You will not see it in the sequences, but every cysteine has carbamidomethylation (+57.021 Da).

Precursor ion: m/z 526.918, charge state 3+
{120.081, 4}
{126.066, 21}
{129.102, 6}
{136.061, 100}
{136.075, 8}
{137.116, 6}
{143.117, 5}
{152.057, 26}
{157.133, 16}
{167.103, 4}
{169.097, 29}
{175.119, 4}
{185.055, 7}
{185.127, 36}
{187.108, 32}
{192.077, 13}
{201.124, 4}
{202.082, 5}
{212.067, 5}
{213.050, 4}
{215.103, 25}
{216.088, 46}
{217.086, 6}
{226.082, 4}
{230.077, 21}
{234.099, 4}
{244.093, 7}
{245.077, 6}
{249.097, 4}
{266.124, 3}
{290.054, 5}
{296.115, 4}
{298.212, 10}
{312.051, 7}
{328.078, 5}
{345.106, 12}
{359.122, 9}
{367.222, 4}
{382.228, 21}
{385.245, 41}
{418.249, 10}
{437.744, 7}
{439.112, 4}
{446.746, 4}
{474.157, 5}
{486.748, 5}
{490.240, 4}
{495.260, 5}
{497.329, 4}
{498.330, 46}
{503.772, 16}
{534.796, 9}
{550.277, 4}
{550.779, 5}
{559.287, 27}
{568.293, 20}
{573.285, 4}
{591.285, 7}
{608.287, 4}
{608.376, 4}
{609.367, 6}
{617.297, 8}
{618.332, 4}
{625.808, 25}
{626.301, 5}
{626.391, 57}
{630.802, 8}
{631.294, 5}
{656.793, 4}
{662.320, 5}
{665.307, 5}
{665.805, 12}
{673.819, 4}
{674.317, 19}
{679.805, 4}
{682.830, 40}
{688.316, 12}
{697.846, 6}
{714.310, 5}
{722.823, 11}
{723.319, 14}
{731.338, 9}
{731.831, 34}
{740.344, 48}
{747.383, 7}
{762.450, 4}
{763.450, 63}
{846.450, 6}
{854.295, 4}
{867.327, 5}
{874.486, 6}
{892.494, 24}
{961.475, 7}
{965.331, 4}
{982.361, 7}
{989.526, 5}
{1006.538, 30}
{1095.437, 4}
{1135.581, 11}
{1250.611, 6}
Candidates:
1. VDNDENEHQLSLR[Label:13C(6)15N(4)]: 0.99
Modifications: a heavy SILAC label on R13 | Theoretical neutral mass: 1577.7309 Da | Share of listed intensity explained: 59% | Bonds covered: 12 of 12 | Protein: Nucleophosmin (NPM1, P06748) | Protein's organism: Homo sapiens | Stretches of unproven order: none
Identified fragments:
y6+	763.450
y5+	626.391
y12++	740.344
y4+	498.330
y3+	385.245
y11++	682.830
y1+	185.127
y12-NH3++	731.831
a2+	187.108
y8+	1006.538
y9-H2O++	559.287
b2+	215.103
y10++	625.808
y7+	892.494
y6++	382.228
internal-DN	230.077
y9++	568.293
y11-NH3++	674.317
y8++	503.772
internal-DND	345.106
y9+	1135.581
y2+	298.212
y12-H2O++	731.338
internal-NDE	359.122
y10-NH3++	617.297
y7-H2O++	437.744
internal-EN	244.093
y7-H2O+	874.486
internal-DE-CO	217.086
y5-NH3+	609.367
y10+	1250.611
internal-DE	245.077
y8-NH3++	495.260
y10++ isotope	626.301
internal-DN-CO	202.082
internal-DNDE	474.157
internal-EN-H2O	226.082
y5-H2O+	608.376
internal-LS	201.124
y7++	446.746
y11-H2O++	673.819
internal-HQ	266.124

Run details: Taxonomy: Homo sapiens. The data come from Orbitrap Fusion.